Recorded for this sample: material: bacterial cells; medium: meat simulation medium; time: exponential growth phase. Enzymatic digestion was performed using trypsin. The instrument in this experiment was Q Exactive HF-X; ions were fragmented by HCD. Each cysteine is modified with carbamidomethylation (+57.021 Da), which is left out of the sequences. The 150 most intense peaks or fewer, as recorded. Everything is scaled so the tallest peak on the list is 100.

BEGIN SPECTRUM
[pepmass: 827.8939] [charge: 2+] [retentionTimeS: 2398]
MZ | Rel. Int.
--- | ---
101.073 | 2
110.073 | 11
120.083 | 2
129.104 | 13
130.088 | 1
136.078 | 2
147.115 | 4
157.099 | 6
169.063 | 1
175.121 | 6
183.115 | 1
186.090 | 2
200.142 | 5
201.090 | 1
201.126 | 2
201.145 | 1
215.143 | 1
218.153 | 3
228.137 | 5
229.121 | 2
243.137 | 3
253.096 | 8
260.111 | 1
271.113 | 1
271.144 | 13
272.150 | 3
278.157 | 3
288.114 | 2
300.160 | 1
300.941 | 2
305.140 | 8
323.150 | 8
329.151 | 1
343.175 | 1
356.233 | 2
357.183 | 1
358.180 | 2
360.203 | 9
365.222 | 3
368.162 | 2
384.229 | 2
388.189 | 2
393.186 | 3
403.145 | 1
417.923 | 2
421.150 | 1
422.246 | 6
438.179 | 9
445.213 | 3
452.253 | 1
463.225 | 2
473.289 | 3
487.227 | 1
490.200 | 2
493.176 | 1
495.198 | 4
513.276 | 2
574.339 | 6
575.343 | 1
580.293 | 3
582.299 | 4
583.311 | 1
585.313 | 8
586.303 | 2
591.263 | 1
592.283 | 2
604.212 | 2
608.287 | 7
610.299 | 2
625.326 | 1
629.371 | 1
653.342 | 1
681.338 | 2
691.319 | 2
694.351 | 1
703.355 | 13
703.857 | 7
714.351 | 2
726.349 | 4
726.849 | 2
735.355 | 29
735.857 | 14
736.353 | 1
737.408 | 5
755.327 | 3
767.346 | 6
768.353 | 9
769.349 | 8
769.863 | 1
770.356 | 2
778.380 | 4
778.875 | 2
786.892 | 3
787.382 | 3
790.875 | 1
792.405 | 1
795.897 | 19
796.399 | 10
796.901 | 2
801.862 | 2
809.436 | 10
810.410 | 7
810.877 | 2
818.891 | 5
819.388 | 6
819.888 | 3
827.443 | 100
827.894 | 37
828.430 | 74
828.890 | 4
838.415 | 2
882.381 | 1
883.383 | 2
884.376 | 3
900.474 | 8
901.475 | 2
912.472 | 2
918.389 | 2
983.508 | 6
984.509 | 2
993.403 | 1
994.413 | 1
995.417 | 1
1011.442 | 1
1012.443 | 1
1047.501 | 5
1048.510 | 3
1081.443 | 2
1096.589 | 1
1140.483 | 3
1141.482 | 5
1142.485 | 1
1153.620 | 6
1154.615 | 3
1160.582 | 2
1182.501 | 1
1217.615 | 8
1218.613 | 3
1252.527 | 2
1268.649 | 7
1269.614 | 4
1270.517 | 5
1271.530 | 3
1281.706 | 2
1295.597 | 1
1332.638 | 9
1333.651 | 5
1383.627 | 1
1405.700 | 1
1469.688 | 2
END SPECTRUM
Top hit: GQHDGLM(+15.99)YYTIGQR (0.99)
Modified residues: oxidation on M7
Chemical formula: C71H107N21O23S
Theoretical neutral mass: 1653.7569 Da
Mass error: +9.8 ppm
Share of listed intensity explained: 43%
Cleavages seen: 11 of 13
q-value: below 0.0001
Protein: tRNA-specific 2-thiouridylase MnmA (mnmA, A0A5F0N084)
Neutral mass: 1653.773 Da
Order not fixed by the main ion series: G1-Q2, G12-Q13
Ions assigned: 827.894 -> p++; 735.355 -> y12++; 795.897 -> p-CH4SO++; 735.857 -> y12++ M+1; 703.355 -> y12-CH4SO++; 110.073 -> imm H; 796.399 -> p-CH4SO++ M+1; 360.203 -> y3+; 438.179 -> b4+; 1332.638 -> y11+; 1217.615 -> y10+; 323.150 -> b3+; 900.474 -> y7+; 305.140 -> b3-H2O+; 608.287 -> b6+; 703.857 -> y12-CH4SO++ M+1; 1268.649 -> y11-CH4SO+; 983.508 -> y8-CH4SO+; 1153.620 -> y10-CH4SO+; 819.388 -> p-NH3++; 175.121 -> y1+; 574.339 -> y5+; 1047.501 -> y8+; 818.891 -> p-H2O++; 1333.651 -> y11+ M+1; 737.408 -> y6+; 495.198 -> b5+; 726.349 -> y12-H2O++; 1154.615 -> y10-CH4SO+ M+1; 473.289 -> y4+; 1218.613 -> y10+ M+1; 755.327 -> b7+; 580.293 -> a6+; 819.888 -> p-NH3++ M+1; 1048.510 -> y8+ M+1; 136.078 -> imm Y; 984.509 -> y8-CH4SO+ M+1; 901.475 -> y7+ M+1; 186.090 -> b2+; 918.389 -> b8+; 101.073 -> imm Q; 796.901 -> p-CH4SO++ M+2; 726.849 -> y12-H2O++ M+1; 1081.443 -> b9+; 1160.582 -> y9+; 1469.688 -> y12+; 1405.700 -> y12-CH4SO+; 1096.589 -> y9-CH4SO+; 169.063 -> b2-NH3+; 421.150 -> b4-NH3+; 736.353 -> y12++ M+2; 790.875 -> y13-NH3++; 1295.597 -> b11+; 1182.501 -> b10+; 591.263 -> b6-NH3+; 343.175 -> y3-NH3+; 575.343 -> y5+ M+1
Likely also present: GVNLEEQDPNYDMK, 2+, precursor 826.38. Ions: 147.115 -> y1+; 157.099 -> b2+; 271.144 -> b3+; 278.157 -> y2+; 384.229 -> b4+; 393.186 -> y3+; 513.276 -> b5+; 767.346 -> y6+; 882.381 -> y7+